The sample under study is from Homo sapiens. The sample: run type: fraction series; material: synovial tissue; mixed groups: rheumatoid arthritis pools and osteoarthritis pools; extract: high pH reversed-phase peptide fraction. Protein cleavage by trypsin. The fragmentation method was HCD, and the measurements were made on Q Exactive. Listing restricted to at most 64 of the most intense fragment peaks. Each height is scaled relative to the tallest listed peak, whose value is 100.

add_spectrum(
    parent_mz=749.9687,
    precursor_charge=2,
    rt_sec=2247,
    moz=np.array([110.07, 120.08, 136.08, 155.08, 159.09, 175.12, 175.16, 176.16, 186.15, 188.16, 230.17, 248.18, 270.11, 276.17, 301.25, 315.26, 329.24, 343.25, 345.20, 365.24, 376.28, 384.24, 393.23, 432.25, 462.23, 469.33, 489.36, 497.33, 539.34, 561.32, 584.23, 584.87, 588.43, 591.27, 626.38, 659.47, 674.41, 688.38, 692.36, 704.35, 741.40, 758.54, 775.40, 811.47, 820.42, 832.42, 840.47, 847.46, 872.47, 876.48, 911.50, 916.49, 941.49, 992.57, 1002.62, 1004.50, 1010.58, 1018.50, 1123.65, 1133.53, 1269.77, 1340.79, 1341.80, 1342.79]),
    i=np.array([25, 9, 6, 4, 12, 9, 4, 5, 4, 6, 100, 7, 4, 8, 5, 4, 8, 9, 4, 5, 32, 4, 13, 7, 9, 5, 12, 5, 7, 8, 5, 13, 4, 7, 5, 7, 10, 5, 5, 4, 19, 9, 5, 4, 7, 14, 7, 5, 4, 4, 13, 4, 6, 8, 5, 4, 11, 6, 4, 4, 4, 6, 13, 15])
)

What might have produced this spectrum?
[TMT6plex]-PGIEDVAVLK[TMT6plex], 99%

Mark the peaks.
230.17: tag ion, 376.28: y1, 384.24: b2, 469.33: a3, 489.36: y2, 497.33: b3, 588.43: y3, 626.38: b4, 659.47: y4, 741.40: b5, 758.54: y5, 840.47: b6, 911.50: b7, 992.57: b8-H2O, 1002.62: y7, 1010.58: b8, 1123.65: b9

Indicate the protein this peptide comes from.
Early endosome antigen 1 (EEA1, Q15075), residues 218 to 227.

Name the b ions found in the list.
b2, b3, b4, b5, b6, b7, b8 and b9.